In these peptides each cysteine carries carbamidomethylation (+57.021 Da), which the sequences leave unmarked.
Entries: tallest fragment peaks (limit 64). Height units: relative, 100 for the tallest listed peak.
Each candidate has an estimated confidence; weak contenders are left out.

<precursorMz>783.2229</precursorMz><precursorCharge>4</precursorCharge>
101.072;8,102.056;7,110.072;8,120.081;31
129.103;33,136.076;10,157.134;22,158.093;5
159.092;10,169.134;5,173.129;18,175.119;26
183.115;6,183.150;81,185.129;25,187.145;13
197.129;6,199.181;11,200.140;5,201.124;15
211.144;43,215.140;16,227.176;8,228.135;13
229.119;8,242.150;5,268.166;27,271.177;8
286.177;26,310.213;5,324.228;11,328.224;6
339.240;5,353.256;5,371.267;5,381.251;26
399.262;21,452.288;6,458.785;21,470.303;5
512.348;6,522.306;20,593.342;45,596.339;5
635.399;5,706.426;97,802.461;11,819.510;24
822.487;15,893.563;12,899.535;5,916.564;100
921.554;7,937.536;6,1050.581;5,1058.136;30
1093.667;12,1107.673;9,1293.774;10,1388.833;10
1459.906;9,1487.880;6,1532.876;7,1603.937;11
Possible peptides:
1. ALTLIAGSPLKIDLRPVLGEGVPILASFLR	probable, 90%
Modifications: none; Molecular formula: C146H249N37O38; Calculated monoisotopic mass: 3128.8689 Da; Error: -2.1 ppm; Intensity explained: 77%; Backbone bonds with an ion: 12 of 29; From protein: Cullin-associated NEDD8-dissociated protein 1 (CAND1, Q86VP6)
Fragment ions: 102.056 (immonium E), 120.081 (immonium F), 157.134 (a2), 158.093 (y1-NH3), 169.134 (internal PV-CO), 175.119 (y1), 183.150 (internal PL-CO), 185.129 (b2), 187.145 (internal LT-CO), 197.129 (internal PV), 199.181 (internal LI-CO), 201.124 (internal ID-CO), 211.144 (internal PL), 215.140 (internal LT), 227.176 (internal LI), 229.119 (internal ID), 242.150 (internal IAG), 268.166 (b3-H2O), 271.177 (y2-NH3), 286.177 (b3), 310.213 (internal PVL), 324.228 (internal PIL), 328.224 (internal LTL), 339.240 (internal PLK), 371.267 (a4), 381.251 (b4-H2O), 399.262 (b4), 458.785 (y8^2+), 512.348 (b5), 522.306 (y4), 593.342 (y5), 706.426 (y6), 819.510 (y7), 899.535 (y8-NH3), 916.564 (y8), 1058.136 (b21^2+), 1107.673 (b22^2+), 1293.774 (b13)

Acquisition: organism=Homo sapiens. Recorded for this sample: material: peripheral blood mononuclear cells; treatment: untreated control; extract: cytoplasmic proteins; method: LC-MS/MS, Q Exactive. Enzyme: trypsin. Peptides were fragmented with HCD.